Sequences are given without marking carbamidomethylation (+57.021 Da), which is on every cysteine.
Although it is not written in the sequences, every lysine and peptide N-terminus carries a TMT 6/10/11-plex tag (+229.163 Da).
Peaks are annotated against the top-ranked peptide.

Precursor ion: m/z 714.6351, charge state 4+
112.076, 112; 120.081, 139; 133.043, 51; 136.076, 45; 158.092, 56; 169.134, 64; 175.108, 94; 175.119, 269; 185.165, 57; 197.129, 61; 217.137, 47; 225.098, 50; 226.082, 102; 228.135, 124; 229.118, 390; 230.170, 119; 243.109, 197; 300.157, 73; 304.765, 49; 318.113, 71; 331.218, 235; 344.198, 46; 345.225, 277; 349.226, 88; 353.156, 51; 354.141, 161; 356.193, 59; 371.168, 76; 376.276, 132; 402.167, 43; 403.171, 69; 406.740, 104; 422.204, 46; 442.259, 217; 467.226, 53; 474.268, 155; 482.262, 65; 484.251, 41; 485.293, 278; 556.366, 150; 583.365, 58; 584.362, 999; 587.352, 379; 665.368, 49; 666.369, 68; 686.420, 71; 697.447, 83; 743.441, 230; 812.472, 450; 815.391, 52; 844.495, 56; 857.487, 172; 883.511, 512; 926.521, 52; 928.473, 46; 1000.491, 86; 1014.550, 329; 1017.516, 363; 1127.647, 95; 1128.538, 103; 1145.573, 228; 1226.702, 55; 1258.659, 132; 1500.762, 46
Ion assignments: 175.119 = y1 +R, 345.225 = y3 +GI, 474.268 = y4 +E, 587.352 = y5 +L, 686.420 = y6 +V, 743.441 = y7 +G, 857.487 = y8 +N, 1017.516 = y9 +C, 1145.573 = y10 +Q, 1258.659 = y11 +L, 1500.762 = y13 +NQ, 331.218 = b1 +T, 485.293 = b3 +PG, 584.362 = b4 +V, 697.447 = b5 +I, 812.472 = b6 +D, 883.511 = b7 +A, 1014.550 = b8 +M, 1226.702 = b10 +LV, 158.092 = y1-NH3, 1000.491 = y9-NH3, 1128.538 = y10-NH3, 556.366 = a4, 228.135 = int. VQ, 229.118 = int. ID, 243.109 = int. QN, 300.157 = int. IDA, 318.113 = int. DAM, 344.198 = int. MLV, 356.193 = int. NQL, 371.168 = int. QNQ, 482.262 = int. PGVID, 484.251 = int. QNQL, 133.043 = imm C(cam), 230.170 = whole tag
Matches:
  TPGVIDAMLVQNQLQCNGVLEGIR at M+1 (confidence 0.99)
Chemical formula: C119[13C]4H209N34[15N]O38S2
Explained intensity: 76%
Backbone bonds with an ion: 19 of 23
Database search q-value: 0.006
Protein match: Myosin (A0A023PPQ5)
Residues: 680-703
Order not shown by the fragments: P2-G3, L9-V10, N12-Q13, G22-I23

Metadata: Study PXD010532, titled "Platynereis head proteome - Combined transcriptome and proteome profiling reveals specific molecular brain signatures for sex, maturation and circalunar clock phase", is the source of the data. Organism of origin: Platynereis dumerilii. Sample conditions: material: head; time: immature; mixed in run: new moon and free-running full moon, immature heads. The protease used was trypsin. Run on Q Exactive, fragmented with HCD.